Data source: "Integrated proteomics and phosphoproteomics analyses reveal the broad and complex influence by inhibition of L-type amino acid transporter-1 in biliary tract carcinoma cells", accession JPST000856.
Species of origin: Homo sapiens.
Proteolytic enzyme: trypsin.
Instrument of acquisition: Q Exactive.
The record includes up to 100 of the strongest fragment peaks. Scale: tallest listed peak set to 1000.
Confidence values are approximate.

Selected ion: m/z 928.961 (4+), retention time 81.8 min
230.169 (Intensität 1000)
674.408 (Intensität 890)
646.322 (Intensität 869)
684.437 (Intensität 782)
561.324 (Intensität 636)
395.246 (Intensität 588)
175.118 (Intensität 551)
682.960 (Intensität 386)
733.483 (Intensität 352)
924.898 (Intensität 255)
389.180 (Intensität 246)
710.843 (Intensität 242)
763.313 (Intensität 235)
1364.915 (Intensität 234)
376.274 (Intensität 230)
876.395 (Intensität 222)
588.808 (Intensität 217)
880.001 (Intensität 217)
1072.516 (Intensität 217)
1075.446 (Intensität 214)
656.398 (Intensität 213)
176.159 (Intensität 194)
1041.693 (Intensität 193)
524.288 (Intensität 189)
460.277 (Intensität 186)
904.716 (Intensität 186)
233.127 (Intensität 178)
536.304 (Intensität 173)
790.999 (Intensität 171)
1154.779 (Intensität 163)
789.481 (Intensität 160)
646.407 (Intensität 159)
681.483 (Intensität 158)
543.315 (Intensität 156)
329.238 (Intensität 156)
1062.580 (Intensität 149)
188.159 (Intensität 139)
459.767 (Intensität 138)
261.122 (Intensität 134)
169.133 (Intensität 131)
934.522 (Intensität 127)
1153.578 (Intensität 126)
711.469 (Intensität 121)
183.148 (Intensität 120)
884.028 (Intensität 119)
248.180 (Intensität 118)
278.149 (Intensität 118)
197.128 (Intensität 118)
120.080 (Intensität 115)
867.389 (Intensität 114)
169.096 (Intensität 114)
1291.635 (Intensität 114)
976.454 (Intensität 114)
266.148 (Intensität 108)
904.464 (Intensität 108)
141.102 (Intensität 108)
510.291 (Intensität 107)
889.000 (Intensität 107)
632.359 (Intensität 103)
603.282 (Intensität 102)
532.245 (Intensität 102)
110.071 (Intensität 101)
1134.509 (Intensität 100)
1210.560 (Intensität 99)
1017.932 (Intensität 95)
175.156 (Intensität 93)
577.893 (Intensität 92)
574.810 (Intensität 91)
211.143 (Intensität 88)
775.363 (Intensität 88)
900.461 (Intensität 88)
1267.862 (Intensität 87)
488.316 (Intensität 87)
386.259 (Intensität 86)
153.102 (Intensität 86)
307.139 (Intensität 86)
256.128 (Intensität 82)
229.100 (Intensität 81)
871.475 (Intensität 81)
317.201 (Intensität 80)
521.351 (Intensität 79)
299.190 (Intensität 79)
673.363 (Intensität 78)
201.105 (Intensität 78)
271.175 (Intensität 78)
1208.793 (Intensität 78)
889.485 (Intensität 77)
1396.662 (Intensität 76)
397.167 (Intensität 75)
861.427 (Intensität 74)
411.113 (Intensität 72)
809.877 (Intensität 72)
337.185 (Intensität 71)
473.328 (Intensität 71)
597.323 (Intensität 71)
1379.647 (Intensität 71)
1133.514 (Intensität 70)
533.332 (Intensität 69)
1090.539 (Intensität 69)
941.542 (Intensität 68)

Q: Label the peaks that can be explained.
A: 169.133 (PV-CO internal); 175.118 (y1); 183.148 (PI-CO internal); 197.128 (PV internal); 211.143 (PI internal); 230.169 (tag ion); 271.175 (y2-NH3); 317.201 (b1); 395.246 (b3^2+); 459.767 (b4^2+); 488.316 (y4); 521.351 (y7^2+); 524.288 (b5^2+); 577.893 (y8^2+); 588.808 (b6^2+); 646.322 (b7^2+); 681.483 (PILK[TMT6plex] internal); 682.960 (y10^2+); 684.437 (y6); 710.843 (b8^2+); 733.483 (y11^2+); 775.363 (b9^2+); 789.481 (b3); 790.999 (y12^2+); 809.877 (b10-H3PO4^2+); 867.389 (b11-H3PO4^2+); 884.028 (y14^2+); 904.464 (precursor-H3PO4^4+); 904.716 (precursor-H3PO4^4+ 13C); 924.898 (b12-H3PO4^2+); 941.542 (y15^2+); 1017.932 (b14-H3PO4^2+); 1041.693 (y7); 1075.446 (b15-H3PO4^2+); 1154.779 (y8); 1267.862 (y9); 1291.635 (b7); 1364.915 (y10)

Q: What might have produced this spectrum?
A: [TMT6plex]-SK[TMT6plex]DEEEDEES[Phospho]DDADDTPILK[TMT6plex]PVSLLR (confidence 0.99)

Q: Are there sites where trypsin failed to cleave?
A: The enzyme failed to cut after K2, giving a count of 1.

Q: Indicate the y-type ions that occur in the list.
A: y1, y4, y6, y7, y8, y9, y10, y11, y12, y14 and y15.